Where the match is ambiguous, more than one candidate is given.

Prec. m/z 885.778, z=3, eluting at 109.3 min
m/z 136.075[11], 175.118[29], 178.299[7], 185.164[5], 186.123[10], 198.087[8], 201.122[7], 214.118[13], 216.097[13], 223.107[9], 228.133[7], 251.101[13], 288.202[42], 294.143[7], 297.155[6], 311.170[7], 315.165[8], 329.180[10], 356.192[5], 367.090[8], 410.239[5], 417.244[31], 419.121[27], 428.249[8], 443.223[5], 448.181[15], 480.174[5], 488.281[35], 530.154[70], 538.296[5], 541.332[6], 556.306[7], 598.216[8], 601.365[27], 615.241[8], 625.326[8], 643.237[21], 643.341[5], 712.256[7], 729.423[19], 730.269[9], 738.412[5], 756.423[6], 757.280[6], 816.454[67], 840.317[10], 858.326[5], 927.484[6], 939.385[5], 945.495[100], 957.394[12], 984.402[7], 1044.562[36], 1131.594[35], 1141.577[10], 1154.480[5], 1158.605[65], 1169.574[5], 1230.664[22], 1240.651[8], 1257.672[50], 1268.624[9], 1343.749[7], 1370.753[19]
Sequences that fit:
- YSC[Trioxidation]QLNQVQSLIVSVESQLAEIR (prob. 85%)
- another sequence or form (prob. 15%)
Modifications: trioxidation on C3; Molecular formula: C112H187N31O41S; Calculated monoisotopic mass: 2654.3221 Da; Backbone bonds with an ion: 17 of 22; Order not shown by the fragments: Y1-S2, C3-Q4, Q7-V8, Q9-L11
Ion assignments: 175.118 (y1+ +R), 288.202 (y2+ +I), 417.244 (y3+ +E), 488.281 (y4+ +A), 601.365 (y5+ +L), 729.423 (y6+ +Q), 816.454 (y7+ +S), 945.495 (y8+ +E), 1044.562 (y9+ +V), 1131.594 (y10+ +S), 1230.664 (y11+ +V), 1343.749 (y12+ +I), 251.101 (b2+ +YS), 530.154 (b4+ +C[Trioxidation]Q), 643.237 (b5+ +L), 757.280 (b6+ +N), 984.402 (b8+ +QV), 927.484 (y8-H2O+), 223.107 (a2+), 615.241 (a5+), 198.087 (internal-QS-H2O), 201.122 (internal-SL), 216.097 (internal-QS), 228.133 (internal-LN), 297.155 (internal-VQS-H2O), 311.170 (internal-QSL-H2O), 315.165 (internal-VQS), 329.180 (internal-QSL), 356.192 (internal-QLN), 367.090 (internal-SC[Trioxidation]Q), 428.249 (internal-VQSL), 443.223 (internal-QVQS), 480.174 (internal-SC[Trioxidation]QL), 136.075 (imm(Y))

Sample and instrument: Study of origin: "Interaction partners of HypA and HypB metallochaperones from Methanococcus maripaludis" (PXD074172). Material from Methanococcus maripaludis was analysed. Recorded for this sample: material: Strep-Tactin affinity-purified protein complexes. The proteins underwent trypsin digestion. Run on Orbitrap Fusion Lumos.